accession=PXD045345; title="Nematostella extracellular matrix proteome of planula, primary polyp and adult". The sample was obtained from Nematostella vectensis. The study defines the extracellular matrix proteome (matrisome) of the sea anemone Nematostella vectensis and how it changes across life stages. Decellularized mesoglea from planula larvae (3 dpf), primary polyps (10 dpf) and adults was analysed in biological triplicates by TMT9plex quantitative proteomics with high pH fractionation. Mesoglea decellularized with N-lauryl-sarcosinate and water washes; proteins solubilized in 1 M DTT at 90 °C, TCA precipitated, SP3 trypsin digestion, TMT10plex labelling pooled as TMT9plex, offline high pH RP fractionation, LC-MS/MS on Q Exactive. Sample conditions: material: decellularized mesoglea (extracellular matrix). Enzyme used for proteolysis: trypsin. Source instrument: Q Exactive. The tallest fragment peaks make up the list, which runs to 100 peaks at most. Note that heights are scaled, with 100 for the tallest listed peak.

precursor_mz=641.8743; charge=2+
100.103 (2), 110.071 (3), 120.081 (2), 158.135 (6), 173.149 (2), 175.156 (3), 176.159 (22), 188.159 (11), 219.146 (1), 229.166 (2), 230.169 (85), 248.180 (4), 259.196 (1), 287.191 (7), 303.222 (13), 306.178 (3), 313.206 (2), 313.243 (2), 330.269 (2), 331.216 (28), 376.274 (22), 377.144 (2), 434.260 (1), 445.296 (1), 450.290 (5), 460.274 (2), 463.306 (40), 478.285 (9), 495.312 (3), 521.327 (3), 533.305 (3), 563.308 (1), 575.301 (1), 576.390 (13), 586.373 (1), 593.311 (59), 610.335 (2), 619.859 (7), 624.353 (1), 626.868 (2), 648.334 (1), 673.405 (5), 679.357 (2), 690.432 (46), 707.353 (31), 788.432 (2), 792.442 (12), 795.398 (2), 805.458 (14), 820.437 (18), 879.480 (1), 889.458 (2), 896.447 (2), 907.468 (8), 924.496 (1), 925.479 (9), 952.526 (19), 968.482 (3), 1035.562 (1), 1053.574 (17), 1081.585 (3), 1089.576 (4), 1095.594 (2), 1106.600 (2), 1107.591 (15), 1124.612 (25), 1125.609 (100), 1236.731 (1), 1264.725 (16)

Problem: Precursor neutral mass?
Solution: A neutral mass of 1281.734 Da follows from (m/z − 1.00728) × 2.

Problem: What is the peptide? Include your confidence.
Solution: [+229.1629]-TFDNISK[+229.1629]
P(correct): 99%
Alternative assignments: n/a

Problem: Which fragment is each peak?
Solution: immonium F = 120.081; cleaved tag = 230.169; a1 = 303.222; b1 = 331.216; y1 = 376.274; internal FDN = 377.144; y2-H2O = 445.296; a2 = 450.290; b2-H2O = 460.274; y2 = 463.306; b2 = 478.285; b3-H2O = 575.301; y3 = 576.390; b3 = 593.311; y4-NH3 = 673.405; a4 = 679.357; y4 = 690.432; b4 = 707.353; y5-NH3 = 788.432; a5 = 792.442; y5 = 805.458; b5 = 820.437; a6 = 879.480; b6-H2O = 889.458; b6 = 907.468; y6 = 952.526

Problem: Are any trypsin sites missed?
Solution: It has none.